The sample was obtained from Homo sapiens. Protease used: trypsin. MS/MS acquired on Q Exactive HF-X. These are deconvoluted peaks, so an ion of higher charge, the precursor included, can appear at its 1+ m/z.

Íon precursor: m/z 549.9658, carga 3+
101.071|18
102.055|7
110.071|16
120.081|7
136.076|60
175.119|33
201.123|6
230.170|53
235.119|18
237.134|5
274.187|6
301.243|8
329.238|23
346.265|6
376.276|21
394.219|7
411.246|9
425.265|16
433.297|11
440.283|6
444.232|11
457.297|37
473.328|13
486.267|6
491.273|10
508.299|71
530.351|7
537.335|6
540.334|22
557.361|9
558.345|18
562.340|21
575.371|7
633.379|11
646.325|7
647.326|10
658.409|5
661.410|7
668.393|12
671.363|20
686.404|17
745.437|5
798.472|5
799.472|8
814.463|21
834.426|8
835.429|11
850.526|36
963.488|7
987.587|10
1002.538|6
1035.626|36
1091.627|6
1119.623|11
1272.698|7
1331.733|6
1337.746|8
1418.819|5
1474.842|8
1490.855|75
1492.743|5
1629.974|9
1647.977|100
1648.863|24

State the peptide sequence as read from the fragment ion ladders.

Precursor (3+) at m/z 549.9658: neutral mass 1646.876 Da.

From a start of water plus a proton (19.018), the y ions read from the C-terminal end:
y1 175.119: +156.101 = R
y2 274.187: +99.068 = V
y3 411.246: +137.059 = H
y4 508.299: +97.053 = P
y5 671.363: +163.064 = Y
y6 834.426: +163.063 = Y
Remaining mass between the last y ion and MH+: 813.46 = an unassigned stretch

The b-ion series, read from the N-terminus, with a start of 1.007 (one proton):
b1 329.238: +328.231 = V with the terminal +229.16
b2 457.297: +128.059 = Q
b3 558.345: +101.048 = T
b4 686.404: +128.059 = Q
b5 814.463: +128.059 = Q

The matched peptide reads [TMT6plex]-VQTQQYYPHVR and has a calculated mass of 1646.873 Da.

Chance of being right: 0.99
Fragment annotation: imm Q (101.071), imm H (110.071), imm Y (136.076), y1 (175.119), whole tag (230.170), y2 (274.187), a1 (301.243), b1 (329.238), y3-NH3 (394.219), y3 (411.246), b2 (457.297), y4-NH3 (491.273), y4 (508.299), a3 (530.351), b3-H2O (540.334), b3 (558.345), a4 (658.409), b4-H2O (668.393), y5 (671.363), b4 (686.404), b5 (814.463), y6 (834.426)